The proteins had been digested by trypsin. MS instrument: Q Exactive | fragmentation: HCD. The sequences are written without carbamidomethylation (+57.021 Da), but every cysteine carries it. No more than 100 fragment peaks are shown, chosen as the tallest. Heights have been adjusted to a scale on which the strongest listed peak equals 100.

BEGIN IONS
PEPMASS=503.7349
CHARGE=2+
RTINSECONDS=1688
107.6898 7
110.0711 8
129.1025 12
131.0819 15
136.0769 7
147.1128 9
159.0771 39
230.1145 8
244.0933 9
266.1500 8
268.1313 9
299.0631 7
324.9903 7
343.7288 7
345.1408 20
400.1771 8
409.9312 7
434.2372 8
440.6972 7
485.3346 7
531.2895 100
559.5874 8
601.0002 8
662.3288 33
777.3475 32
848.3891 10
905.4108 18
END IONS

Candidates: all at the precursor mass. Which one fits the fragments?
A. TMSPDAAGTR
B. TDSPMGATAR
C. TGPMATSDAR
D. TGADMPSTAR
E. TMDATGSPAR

It's D: TGADMPSTAR.

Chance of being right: 99%
Annotation: y4 = 434.2372, y5 +P = 531.2895, y5²⁺ = 266.1500, y6 +M = 662.3288, y7 +D = 777.3475, y8 +A = 848.3891, y9 +G = 905.4108, b2 +TG = 159.0771, b3 +A = 230.1145, b4 +D = 345.1408, a2 = 131.0819, int. GAD = 244.0933